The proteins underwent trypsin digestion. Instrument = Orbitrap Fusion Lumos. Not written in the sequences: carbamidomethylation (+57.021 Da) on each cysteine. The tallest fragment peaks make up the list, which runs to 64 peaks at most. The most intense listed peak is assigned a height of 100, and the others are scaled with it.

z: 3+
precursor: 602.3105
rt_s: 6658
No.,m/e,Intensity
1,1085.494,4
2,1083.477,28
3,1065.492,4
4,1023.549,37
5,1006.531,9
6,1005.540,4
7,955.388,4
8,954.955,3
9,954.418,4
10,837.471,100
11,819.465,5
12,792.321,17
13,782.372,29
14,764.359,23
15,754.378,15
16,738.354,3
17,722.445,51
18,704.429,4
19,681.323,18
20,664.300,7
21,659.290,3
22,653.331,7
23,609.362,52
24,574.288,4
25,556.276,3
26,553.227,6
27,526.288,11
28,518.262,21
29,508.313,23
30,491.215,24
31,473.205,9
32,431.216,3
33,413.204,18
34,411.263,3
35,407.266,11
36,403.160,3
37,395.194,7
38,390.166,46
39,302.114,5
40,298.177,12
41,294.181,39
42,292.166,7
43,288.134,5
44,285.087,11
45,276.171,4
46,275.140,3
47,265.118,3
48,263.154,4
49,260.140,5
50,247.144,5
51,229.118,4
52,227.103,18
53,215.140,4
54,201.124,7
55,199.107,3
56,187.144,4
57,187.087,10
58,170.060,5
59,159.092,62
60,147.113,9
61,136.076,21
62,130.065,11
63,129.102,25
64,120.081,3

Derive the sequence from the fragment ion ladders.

The neutral mass calculated from the precursor m/z 602.3105 and charge 3+ is 1803.910 Da.

We read the y series from the C-terminus, starting from water plus a proton (19.018):
y1 147.113: +128.095 = K
y2 294.181: +147.068 = F
y3 407.266: +113.085 = L/I
y4 508.313: +101.047 = T
y5 609.362: +101.049 = T
y6 722.445: +113.083 = L/I
y7 837.471: +115.026 = D
y8 1023.549: +186.078 = W
Final y -> MH+: 781.37 = a gap that this step does not resolve

b ions, from the N-terminus, starting at a proton (1.007):
b2 292.166: +291.159 = a gap (could be K + Y, in either order)
b4 518.262: +226.096 = a gap (could be E + P, in either order)
b5 681.323: +163.061 = Y
b6 782.372: +101.049 = T
b8 1083.477: +301.105 = a gap (could be D + W, in either order)

What the steps support is <gap 291.159><gap 226.096>YTWDLTTLFK; they leave the rest open. Read L as L or I.

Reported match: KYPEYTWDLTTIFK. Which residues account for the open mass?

KY accounts for the 291.159 gap (calc. 291.158).
PE accounts for the 226.096 gap (calc. 226.095).
The peptide's calculated mass is 1803.908 Da.

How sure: secure
Peak labels:
- 147.113: y1
- 294.181: y2
- 407.266: y3
- 508.313: y4
- 609.362: y5
- 722.445: y6
- 837.471: y7
- 1023.549: y8
- 292.166: b2
- 518.262: b4
- 681.323: b5
- 782.372: b6
- 1083.477: b8
- 129.102: y1-H2O
- 276.171: y2-H2O
- 704.429: y6-H2O
- 819.465: y7-H2O
- 1005.540: y8-H2O
- 1006.531: y8-NH3
- 275.140: b2-NH3
- 664.300: b5-NH3
- 764.359: b6-H2O
- 653.331: a5
- 754.378: a6
- 187.144: internal-LT-CO
- 199.107: internal-PE-CO
- 201.124: internal-DL-CO
- 215.140: internal-LT
- 227.103: internal-PE
- 229.118: internal-DL
- 260.140: internal-TW-CO
- 265.118: internal-YT
- 288.134: internal-TW
- 302.114: internal-WD
- 390.166: internal-YPE
- 403.160: internal-TWD
- 431.216: internal-DLTT
- 491.215: internal-PEYT
- 553.227: internal-YPEY
- 792.321: internal-PEYTWD
- 120.081: imm(F)
- 136.076: imm(Y)
- 159.092: imm(W)